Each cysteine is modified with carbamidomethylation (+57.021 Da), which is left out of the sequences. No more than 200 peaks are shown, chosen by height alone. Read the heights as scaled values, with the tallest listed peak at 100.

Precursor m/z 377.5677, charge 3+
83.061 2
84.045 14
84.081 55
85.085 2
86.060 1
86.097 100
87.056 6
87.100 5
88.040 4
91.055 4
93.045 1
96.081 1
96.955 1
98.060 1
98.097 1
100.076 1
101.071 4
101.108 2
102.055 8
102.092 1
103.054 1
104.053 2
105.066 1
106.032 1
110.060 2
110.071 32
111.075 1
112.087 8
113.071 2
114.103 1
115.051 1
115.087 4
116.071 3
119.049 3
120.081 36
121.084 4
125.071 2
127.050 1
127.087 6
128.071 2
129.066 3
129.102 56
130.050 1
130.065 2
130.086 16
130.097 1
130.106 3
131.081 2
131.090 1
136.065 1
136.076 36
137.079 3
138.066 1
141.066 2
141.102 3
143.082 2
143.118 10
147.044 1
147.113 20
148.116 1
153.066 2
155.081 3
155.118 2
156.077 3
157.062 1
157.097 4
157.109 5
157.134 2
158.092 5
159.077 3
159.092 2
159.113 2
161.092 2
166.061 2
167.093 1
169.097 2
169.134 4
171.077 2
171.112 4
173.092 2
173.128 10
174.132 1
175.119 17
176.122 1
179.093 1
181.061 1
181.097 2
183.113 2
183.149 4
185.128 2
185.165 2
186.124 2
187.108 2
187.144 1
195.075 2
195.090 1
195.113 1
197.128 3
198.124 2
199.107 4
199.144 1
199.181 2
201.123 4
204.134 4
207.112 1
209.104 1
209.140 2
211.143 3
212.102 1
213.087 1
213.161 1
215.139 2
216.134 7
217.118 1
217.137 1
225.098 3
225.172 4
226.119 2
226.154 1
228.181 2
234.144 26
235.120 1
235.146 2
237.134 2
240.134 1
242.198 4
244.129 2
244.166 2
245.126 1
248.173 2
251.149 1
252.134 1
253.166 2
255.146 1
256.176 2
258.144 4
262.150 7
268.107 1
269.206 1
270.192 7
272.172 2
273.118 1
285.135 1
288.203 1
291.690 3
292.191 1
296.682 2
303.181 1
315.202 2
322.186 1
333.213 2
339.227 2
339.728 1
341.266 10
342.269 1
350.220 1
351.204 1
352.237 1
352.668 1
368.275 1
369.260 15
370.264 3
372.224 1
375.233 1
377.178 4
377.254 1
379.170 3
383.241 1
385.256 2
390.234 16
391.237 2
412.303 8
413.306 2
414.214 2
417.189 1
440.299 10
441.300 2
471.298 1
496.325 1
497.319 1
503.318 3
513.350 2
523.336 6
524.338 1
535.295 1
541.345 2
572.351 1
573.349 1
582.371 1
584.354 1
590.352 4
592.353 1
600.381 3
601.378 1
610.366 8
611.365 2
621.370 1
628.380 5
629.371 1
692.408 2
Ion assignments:
147.113  y1
234.144  y2
333.213  y3
390.234  y4
503.318  y5
590.352  y6
270.192  b2
369.260  b3
440.299  b4
541.345  b5
628.380  b6
129.102  y1-H2O
130.086  y1-NH3
216.134  y2-H2O
217.118  y2-NH3
315.202  y3-H2O
372.224  y4-H2O
187.108  y4-NH3^2+
253.166  b2-NH3
127.087  b2-NH3^2+
352.237  b3-NH3
523.336  b5-H2O
610.366  b6-H2O
242.198  a2
341.266  a3
412.303  a4
513.350  a5
600.381  a6
226.119  internal GVS-H2O
240.134  internal SLG-H2O
244.129  internal GVS
258.144  internal SLG
84.081  Imm-K-NH3
86.097  Imm-L/I
101.108  Imm-K
112.087  Imm-R-NH3
85.085  Imm-K-NH3 isotope
87.100  Imm-L/I isotope
148.116  y1 isotope
217.137  y2-H2O isotope
235.146  y2 isotope
342.269  a3 isotope
370.264  b3 isotope
391.237  y4 isotope
413.306  a4 isotope
441.300  b4 isotope
524.338  b5-H2O isotope
611.365  b6-H2O isotope
Assignment: RIVATSLGVSK (high)
PTMs: none
Chemical formula: C49H91N15O15
Explained intensity: 50%
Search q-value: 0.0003

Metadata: Peptides were produced with trypsin as the protease. Fragmentation was carried out by HCD.